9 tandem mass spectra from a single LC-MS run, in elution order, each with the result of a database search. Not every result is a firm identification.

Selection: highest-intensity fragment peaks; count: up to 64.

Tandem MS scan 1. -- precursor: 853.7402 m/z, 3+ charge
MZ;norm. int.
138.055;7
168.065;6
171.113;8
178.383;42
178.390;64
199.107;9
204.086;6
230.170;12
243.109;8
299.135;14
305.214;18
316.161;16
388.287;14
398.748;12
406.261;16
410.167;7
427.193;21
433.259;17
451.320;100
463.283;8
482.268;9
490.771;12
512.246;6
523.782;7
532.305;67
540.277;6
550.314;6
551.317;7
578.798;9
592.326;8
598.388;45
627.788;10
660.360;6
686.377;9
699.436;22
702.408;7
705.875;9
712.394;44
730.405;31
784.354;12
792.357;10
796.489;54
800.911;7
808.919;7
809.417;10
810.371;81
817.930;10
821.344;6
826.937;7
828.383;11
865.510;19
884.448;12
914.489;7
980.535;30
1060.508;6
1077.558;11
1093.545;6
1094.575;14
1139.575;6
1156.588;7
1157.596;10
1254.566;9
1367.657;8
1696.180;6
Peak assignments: {"451.320": "y1", "598.388": "y2", "699.436": "y3", "796.489": "y4", "398.748": "y4++", "406.261": "b1", "463.283": "b2", "828.383": "b5", "1254.566": "b9", "1367.657": "b10", "865.510": "y5-H3PO4", "433.259": "y5-H3PO4++", "980.535": "y6-H3PO4", "1060.508": "y6-H2O", "490.771": "y6-H3PO4++", "1094.575": "y7-H3PO4", "532.305": "b3-H3PO4", "730.405": "b5-H3PO4", "810.371": "b5-H2O", "914.489": "b7-H3PO4", "1156.588": "b9-H3PO4", "171.113": "internal PT-CO", "199.107": "internal PT", "243.109": "internal NQ", "299.135": "internal PSN", "427.193": "internal PSNQ", "540.277": "internal PSNQL", "305.214": "intact tag", "1157.596": "b9-H3PO4 isotope"}
Potential peptides: {"[TMTpro]-TGS[Phospho]PTPSNQLNDS[Phospho]PTFK[TMTpro]": "75%", "[TMTpro]-TGSPT[Phospho]PSNQLNDS[Phospho]PTFK[TMTpro]": "20%"}
Too few site-determining ions to place the modification firmly.
Neutral mass: 2558.199 Da

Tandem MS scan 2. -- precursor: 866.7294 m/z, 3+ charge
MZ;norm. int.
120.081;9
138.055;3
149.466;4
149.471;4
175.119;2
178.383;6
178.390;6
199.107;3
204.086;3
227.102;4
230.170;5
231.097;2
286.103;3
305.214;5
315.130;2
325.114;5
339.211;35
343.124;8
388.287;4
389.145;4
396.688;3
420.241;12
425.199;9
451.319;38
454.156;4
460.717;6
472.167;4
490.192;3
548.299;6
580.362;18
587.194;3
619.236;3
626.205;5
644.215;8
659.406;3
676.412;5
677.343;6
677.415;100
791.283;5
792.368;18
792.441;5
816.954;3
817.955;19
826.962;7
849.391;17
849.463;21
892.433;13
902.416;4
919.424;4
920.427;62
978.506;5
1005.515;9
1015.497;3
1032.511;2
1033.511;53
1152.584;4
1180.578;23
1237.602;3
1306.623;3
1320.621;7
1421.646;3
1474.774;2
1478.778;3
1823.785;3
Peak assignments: {"451.319": "y1", "580.362": "y2", "677.415": "y3", "339.211": "y3++", "792.441": "y4", "849.463": "y5", "978.506": "y6", "420.241": "b1", "548.299": "b2", "677.343": "b3", "792.368": "b4", "849.391": "b5", "920.427": "b6", "1033.511": "b7", "1180.578": "b8", "1237.602": "b9", "659.406": "y3-H2O", "1320.621": "y10-H3PO4", "902.416": "b6-H2O", "1015.497": "b7-H2O", "1306.623": "b10-H3PO4", "1421.646": "b11-H3PO4", "1823.785": "b15-H3PO4", "892.433": "a6", "1005.515": "a7", "1152.584": "a8", "199.107": "internal PE-CO", "227.102": "internal PE", "231.097": "internal TE", "120.081": "imm F", "305.214": "intact tag"}
Potential peptides: {"[TMTpro]-DQEDGALFGS[Phospho]DTEGDPEK[TMTpro]": "75%", "[TMTpro]-DQEDGALFGSDT[Phospho]EGDPEK[TMTpro]": "20%"}
Too few site-determining ions to place the modification firmly.
Neutral mass: 2597.166 Da

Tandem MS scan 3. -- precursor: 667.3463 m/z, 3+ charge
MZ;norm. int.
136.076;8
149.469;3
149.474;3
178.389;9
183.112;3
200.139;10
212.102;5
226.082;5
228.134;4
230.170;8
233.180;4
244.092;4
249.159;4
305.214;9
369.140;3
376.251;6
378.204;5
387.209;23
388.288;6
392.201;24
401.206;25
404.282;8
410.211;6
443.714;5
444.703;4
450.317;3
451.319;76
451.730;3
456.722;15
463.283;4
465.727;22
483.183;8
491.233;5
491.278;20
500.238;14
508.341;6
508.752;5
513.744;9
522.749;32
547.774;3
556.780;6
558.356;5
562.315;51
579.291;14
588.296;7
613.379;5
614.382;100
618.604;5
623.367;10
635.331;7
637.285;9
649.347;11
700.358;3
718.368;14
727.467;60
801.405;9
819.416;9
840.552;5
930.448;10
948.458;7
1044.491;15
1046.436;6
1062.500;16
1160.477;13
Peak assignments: {"451.319": "y1", "614.382": "y2", "727.467": "y3", "840.552": "y4", "376.251": "b1", "491.278": "b2", "562.315": "b3", "649.347": "b4", "1046.436": "b7", "1160.477": "b8", "718.368": "b5-H3PO4", "819.416": "b6-H3PO4", "948.458": "b7-H3PO4", "1062.500": "b8-H3PO4", "463.283": "a2", "200.139": "internal NI-CO", "226.082": "internal EN-H2O", "228.134": "internal NI", "244.092": "internal EN", "136.076": "imm Y", "305.214": "intact tag"}
Potential peptides: {"[TMTpro]-ADASS[Phospho]TENILYK[TMTpro]": "85%", "[TMTpro]-ADASST[Phospho]ENILYK[TMTpro]": "10%"}
Too few site-determining ions to place the modification firmly.
Formula: C72[13C]14H141N16[15N]4O31P | Calculated monoisotopic mass: 1999.0160 Da | Backbone bonds with an ion: 9 of 11 | Neutral mass: 1999.017 Da

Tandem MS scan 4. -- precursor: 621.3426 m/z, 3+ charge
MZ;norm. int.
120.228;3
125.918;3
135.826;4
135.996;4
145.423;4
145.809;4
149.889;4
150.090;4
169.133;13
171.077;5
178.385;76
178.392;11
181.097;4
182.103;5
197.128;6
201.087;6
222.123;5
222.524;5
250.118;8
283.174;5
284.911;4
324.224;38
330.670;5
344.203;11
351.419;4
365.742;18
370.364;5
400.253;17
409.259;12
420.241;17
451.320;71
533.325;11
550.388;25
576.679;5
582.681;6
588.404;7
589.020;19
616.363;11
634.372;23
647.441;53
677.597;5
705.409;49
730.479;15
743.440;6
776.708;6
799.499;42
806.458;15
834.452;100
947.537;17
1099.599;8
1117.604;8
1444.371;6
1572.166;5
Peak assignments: {"451.320": "y1", "550.388": "y2", "647.441": "y3", "324.224": "y3++", "420.241": "b1", "533.325": "b2", "634.372": "b3", "705.409": "b4", "834.452": "b5", "947.537": "b6", "730.479": "y4-H3PO4", "365.742": "y4-H3PO4++", "409.259": "y5-H3PO4++", "616.363": "b3-H2O", "1117.604": "b8-H3PO4", "806.458": "a5", "169.133": "internal PV-CO", "197.128": "internal PV", "201.087": "internal AE"}
Potential peptides: {"[TMTpro]-DITAELST[Phospho]PVK[TMTpro]": "95%"}
Formula: C67[13C]14H139N14[15N]4O28P | Calculated monoisotopic mass: 1861.0095 Da | Backbone bonds with an ion: 9 of 10 | Neutral mass: 1861.006 Da

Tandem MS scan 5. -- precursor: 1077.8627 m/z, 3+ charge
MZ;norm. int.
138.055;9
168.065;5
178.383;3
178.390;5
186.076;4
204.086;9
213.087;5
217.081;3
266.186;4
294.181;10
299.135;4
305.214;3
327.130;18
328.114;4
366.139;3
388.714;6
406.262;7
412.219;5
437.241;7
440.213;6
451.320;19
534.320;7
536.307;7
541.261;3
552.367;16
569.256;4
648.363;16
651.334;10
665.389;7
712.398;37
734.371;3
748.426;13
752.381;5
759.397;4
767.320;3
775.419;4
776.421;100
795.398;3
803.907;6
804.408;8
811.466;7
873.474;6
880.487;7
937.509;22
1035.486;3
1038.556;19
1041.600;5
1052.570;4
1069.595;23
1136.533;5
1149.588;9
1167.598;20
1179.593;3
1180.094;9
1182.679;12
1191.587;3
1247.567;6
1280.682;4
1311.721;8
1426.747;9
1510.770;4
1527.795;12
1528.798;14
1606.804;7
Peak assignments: {"451.320": "y1", "552.367": "y2", "712.398": "y3", "811.466": "y4", "1035.486": "y6", "1136.533": "y7", "406.262": "b1", "534.320": "b2", "648.363": "b3", "776.421": "b4", "873.474": "b5", "1069.595": "b7", "1182.679": "b8", "1311.721": "b9", "1426.747": "b10", "1527.795": "b11", "880.487": "y5-H3PO4", "937.509": "y6-H3PO4", "1038.556": "y7-H3PO4", "1167.598": "y8-H3PO4", "1247.567": "y8-H2O", "1280.682": "y9-H3PO4", "803.907": "y12-H3PO4++", "1179.593": "y19-H3PO4++", "759.397": "b4-NH3", "1052.570": "b7-NH3", "1510.770": "b11-NH3", "748.426": "a4", "1041.600": "a7", "213.087": "internal PD", "217.081": "internal DT", "294.181": "internal PPV", "327.130": "internal PDN", "440.213": "internal PDNI", "536.307": "internal PPVLE", "569.256": "internal PDNIE", "651.334": "internal PPVLED", "305.214": "intact tag", "804.408": "y12-H3PO4++ isotope", "1528.798": "b11 isotope"}
Potential peptides: {"[TMTpro]-TQNQPPVLEDTPDNIETGS[Phospho]VC[Carbamidomethyl]TK[TMTpro]": "99%"}
Formula: C121[13C]14H222N31[15N]4O51PS | Calculated monoisotopic mass: 3230.5663 Da | Backbone bonds with an ion: 16 of 22 | Neutral mass: 3230.566 Da

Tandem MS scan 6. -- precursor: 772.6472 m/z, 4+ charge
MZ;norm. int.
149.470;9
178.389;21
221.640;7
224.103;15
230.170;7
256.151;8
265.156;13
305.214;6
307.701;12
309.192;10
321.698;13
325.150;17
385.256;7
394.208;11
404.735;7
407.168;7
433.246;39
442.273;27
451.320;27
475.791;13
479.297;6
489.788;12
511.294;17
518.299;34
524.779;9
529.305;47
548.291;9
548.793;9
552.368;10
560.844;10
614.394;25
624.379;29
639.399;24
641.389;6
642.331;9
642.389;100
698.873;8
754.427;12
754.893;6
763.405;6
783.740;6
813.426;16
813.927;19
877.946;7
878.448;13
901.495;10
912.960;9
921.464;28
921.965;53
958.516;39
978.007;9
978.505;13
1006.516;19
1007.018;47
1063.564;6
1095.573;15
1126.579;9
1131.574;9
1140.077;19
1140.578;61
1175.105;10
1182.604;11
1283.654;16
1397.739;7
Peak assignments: {"451.320": "y1", "552.368": "y2", "639.399": "y3", "754.427": "y4", "901.495": "y5", "958.516": "y6", "1095.573": "y7", "548.291": "y7++", "1182.604": "y8", "1283.654": "y9", "642.331": "y9++", "698.873": "y10++", "813.426": "y12++", "877.946": "y13++", "921.464": "y14++", "978.007": "y15++", "1006.516": "y16++", "442.273": "b1", "221.640": "b1++", "529.305": "b2", "265.156": "b2++", "642.389": "b3", "321.698": "b3++", "511.294": "b2-H2O", "256.151": "b2-H2O++", "624.379": "b3-H2O", "404.735": "b5-H3PO4++", "433.246": "b6-H3PO4++", "489.788": "b7-H3PO4++", "518.299": "b8-H3PO4++", "614.394": "a3", "305.214": "intact tag", "548.793": "y7++ isotope", "813.927": "y12++ isotope", "878.448": "y13++ isotope", "921.965": "y14++ isotope", "978.505": "y15++ isotope"}
Potential peptides: {"[TMTpro]-HSLPS[Phospho]GLGLSETQITSHGFDSTK[TMTpro]": "99%"}
Formula: C119[13C]14H214N31[15N]4O46P | Calculated monoisotopic mass: 3086.5571 Da | Backbone bonds with an ion: 18 of 22 | Neutral mass: 3086.560 Da

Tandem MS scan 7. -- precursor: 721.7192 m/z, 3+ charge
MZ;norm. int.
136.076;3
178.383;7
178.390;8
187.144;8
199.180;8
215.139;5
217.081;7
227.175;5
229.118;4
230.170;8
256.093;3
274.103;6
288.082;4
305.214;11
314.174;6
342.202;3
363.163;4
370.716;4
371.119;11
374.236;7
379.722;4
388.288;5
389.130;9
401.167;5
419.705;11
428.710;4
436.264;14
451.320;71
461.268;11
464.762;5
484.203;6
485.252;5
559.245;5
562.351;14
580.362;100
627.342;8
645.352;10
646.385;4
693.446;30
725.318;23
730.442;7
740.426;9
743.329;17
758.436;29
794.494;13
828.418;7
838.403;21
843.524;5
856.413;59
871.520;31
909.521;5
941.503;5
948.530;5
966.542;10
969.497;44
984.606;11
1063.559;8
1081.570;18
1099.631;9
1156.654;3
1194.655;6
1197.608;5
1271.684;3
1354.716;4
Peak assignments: {"451.320": "y1", "580.362": "y2", "693.446": "y3", "794.494": "y4", "909.521": "y5", "966.542": "y6", "1081.570": "y7", "1194.655": "y8", "559.245": "b2", "743.329": "b4", "856.413": "b5", "969.497": "b6", "1197.608": "b8", "562.351": "y2-H2O", "948.530": "y6-H2O", "1063.559": "y7-H2O", "461.268": "b2-H3PO4", "645.352": "b4-H3PO4", "725.318": "b4-H2O", "758.436": "b5-H3PO4", "838.403": "b5-H2O", "871.520": "b6-H3PO4", "984.606": "b7-H3PO4", "1099.631": "b8-H3PO4", "1156.654": "b9-H3PO4", "1271.684": "b10-H3PO4", "828.418": "a5", "941.503": "a6", "187.144": "internal TL-CO", "199.180": "internal LL-CO", "215.139": "internal TL", "217.081": "internal DT", "227.175": "internal LL", "229.118": "internal ID", "256.093": "internal GDT-H2O", "274.103": "internal GDT", "288.082": "internal DGD", "342.202": "internal LID", "389.130": "internal DGDT", "401.167": "internal IDGD", "305.214": "intact tag"}
Potential peptides: {"[TMTpro]-SS[Phospho]PSLLIDGDTLEK[TMTpro]": "50%", "[TMTpro]-S[Phospho]SPSLLIDGDTLEK[TMTpro]": "50%"}
Too few site-determining ions to place the modification firmly.
Neutral mass: 2162.136 Da

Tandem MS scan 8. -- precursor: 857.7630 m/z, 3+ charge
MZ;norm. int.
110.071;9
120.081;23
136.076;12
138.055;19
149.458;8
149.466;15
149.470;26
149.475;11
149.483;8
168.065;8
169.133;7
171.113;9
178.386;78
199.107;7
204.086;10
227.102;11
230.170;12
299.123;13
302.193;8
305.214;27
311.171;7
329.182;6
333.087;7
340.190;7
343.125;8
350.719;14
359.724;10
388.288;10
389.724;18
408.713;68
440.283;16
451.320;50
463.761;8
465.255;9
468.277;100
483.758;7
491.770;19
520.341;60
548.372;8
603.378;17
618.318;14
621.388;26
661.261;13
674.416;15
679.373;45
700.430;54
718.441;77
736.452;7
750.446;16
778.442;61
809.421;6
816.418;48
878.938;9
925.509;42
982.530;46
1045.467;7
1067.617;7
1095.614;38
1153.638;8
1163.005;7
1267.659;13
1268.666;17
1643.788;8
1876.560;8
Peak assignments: {"451.320": "y1", "618.318": "y2", "816.418": "y4", "408.713": "y4++", "465.255": "y5++", "468.277": "b1", "679.373": "b3", "778.442": "b4", "925.509": "b5", "982.530": "b6", "1095.614": "b7", "1267.659": "b9", "520.341": "y2-H3PO4", "621.388": "y3-H3PO4", "718.441": "y4-H3PO4", "359.724": "y4-H3PO4++", "440.283": "a1", "750.446": "a4", "1067.617": "a7", "171.113": "internal GI", "199.107": "internal PT", "311.171": "internal PNV", "329.182": "internal TNL", "333.087": "internal GDC[Carbamidomethyl]", "120.081": "imm F", "136.076": "imm Y", "305.214": "intact tag", "1268.666": "b9 isotope"}
Potential peptides: {"[TMTpro]-YPNVFGIGDC[Carbamidomethyl]TNLPTS[Phospho]K[TMTpro]": "99%"}
Formula: C99[13C]14H178N23[15N]4O36PS | Calculated monoisotopic mass: 2570.2737 Da | Backbone bonds with an ion: 11 of 16 | Neutral mass: 2570.267 Da

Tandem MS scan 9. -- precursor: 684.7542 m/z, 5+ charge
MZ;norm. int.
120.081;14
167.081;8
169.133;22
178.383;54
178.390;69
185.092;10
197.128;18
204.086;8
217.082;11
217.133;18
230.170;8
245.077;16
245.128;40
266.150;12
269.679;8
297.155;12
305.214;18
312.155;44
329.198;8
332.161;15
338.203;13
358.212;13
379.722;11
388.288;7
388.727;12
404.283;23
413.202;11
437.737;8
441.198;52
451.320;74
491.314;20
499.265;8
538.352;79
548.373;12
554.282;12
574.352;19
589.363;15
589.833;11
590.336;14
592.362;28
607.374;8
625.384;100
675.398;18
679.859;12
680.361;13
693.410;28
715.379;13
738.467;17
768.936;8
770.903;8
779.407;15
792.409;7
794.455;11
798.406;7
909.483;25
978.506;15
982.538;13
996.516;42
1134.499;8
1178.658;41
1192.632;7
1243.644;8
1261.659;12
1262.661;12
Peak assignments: {"451.320": "y1", "538.352": "y2", "269.679": "y2++", "625.384": "y3", "738.467": "y4", "982.538": "y6", "1178.658": "y8", "589.833": "y8++", "404.283": "b1", "491.314": "b2", "592.362": "b3", "693.410": "b4", "794.455": "b5", "909.483": "b6", "996.516": "b7", "1192.632": "b9", "607.374": "y3-H2O", "574.352": "b3-H2O", "675.398": "b4-H2O", "978.506": "b7-H2O", "1261.659": "b10-H3PO4", "167.081": "internal SP-H2O", "169.133": "internal PV-CO", "185.092": "internal SP", "197.128": "internal PV", "217.082": "internal TD", "217.133": "internal PF-CO", "245.077": "internal DE", "245.128": "internal PF", "297.155": "internal PAQ", "312.155": "internal PVD", "332.161": "internal SPF", "358.212": "internal PFI", "441.198": "internal PVDE", "554.282": "internal PVDEL", "120.081": "imm F", "305.214": "intact tag", "590.336": "y8++ isotope", "1262.661": "b10-H3PO4 isotope"}
Potential peptides: {"[TMTpro]-VSTTTDSPVS[Phospho]PAQAASPFIPVDELSSK[TMTpro]": "95%"}
Formula: C135[13C]14H242N31[15N]4O53P | Calculated monoisotopic mass: 3418.7406 Da | Backbone bonds with an ion: 14 of 26 | Neutral mass: 3418.735 Da

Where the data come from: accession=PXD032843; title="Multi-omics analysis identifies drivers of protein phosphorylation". Sample origin: Mus musculus. Urea lysis, reduction/alkylation, Lys-C/trypsin digestion, TMT16plex (heart, kidney) or TMT11plex (liver) labelling with pooled reference channel, Fe-NTA phosphopeptide enrichment; nanoLC on Orbitrap Eclipse/Lumos, SPS-MS3, FAIMS. Sample conditions: strain: Collaborative Cross strains (mixed in multiplex); material: kidney; treatment: fasted 6 hours; extract: Fe-NTA phosphopeptide enrichment; multiplexed samples: male and female mice of 58 Collaborative Cross strains plus pooled reference. Proteolysis: Lys-C. Which fragmentation method? HCD.